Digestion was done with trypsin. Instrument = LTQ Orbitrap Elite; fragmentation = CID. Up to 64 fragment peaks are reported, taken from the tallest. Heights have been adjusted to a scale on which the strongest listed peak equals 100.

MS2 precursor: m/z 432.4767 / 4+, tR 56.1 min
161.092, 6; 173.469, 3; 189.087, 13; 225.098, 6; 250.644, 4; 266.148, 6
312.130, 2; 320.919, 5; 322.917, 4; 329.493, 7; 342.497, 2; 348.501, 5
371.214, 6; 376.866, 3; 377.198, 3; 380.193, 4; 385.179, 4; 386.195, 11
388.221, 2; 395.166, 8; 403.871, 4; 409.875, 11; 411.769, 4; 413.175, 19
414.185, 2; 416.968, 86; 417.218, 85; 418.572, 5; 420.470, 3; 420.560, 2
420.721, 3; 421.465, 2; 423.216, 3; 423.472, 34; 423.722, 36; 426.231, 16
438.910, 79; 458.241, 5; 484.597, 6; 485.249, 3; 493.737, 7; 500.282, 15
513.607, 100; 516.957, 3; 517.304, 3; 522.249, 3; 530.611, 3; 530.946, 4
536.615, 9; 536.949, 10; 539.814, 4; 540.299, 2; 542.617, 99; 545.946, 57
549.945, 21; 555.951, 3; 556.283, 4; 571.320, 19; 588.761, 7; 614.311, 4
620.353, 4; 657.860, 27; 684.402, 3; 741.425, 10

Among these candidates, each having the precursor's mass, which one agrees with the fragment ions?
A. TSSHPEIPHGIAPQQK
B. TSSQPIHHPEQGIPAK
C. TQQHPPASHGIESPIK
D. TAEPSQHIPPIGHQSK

A, TSSHPEIPHGIAPQQK. Matched fragment ions of the b and y series: 20 for A, 5 for B, 1 for C and 2 for D.

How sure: almost certain, 99%
Ions assigned: 513.607 [y14^3+], 542.617 [y15^3+], 438.910 [y12^3+], 657.860 [y12^2+], 571.320 [y5], 413.175 [b4], 500.282 [y4], 189.087 [b2], 409.875 [b12^3+], 386.195 [b11^3+], 741.425 [y7], 395.166 [b4-H2O], 493.737 [b9^2+], 329.493 [b9^3+], 161.092 [a2], 371.214 [y7^2+], 225.098 [int. SH], 484.597 [y13^3+], 348.501 [b10^3+], 614.311 [b12^2+], 250.644 [y4^2+], 522.249 [b10^2+], 684.402 [y6], 312.130 [int. SSH]